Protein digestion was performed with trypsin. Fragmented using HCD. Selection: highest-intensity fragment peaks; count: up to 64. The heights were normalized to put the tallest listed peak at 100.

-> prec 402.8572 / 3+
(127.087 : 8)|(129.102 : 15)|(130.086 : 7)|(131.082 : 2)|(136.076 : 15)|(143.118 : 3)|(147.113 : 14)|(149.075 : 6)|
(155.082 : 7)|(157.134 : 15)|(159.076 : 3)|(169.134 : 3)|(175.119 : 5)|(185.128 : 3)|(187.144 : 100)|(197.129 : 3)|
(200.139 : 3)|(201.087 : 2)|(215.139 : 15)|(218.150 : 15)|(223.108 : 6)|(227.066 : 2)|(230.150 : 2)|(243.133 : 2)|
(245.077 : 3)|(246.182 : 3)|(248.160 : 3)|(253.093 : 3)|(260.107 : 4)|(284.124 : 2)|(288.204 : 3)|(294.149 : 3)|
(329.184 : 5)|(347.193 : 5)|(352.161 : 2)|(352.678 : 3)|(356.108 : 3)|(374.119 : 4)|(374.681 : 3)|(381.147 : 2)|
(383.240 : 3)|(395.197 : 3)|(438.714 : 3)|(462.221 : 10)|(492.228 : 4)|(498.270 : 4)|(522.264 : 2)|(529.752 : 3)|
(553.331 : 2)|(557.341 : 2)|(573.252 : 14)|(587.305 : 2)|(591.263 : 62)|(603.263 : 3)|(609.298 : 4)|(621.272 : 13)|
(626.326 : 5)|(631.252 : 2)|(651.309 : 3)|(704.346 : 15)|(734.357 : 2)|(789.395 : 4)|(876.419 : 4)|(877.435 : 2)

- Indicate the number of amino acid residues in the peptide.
  10 residues long.

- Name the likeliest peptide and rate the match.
  #1 MQASYQDHVK (prob. 0.99)

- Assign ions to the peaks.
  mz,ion
136.08,Y immonium
129.10,y1-H2O
147.11,y1
130.09,y1-NH3
626.33,y5
609.30,y5-NH3
789.40,y6
498.27,y4
876.42,y7
260.11,b2
529.75,y9-NH3^2
438.71,y7^2
383.24,y3
395.20,y6^2
246.18,y2
Looks chimeric with: TLEDEAK/2 at m/z 403.20, with b2 215.14, y2 218.15, y3 347.19, y4 462.22, y5 591.26, y6 704.35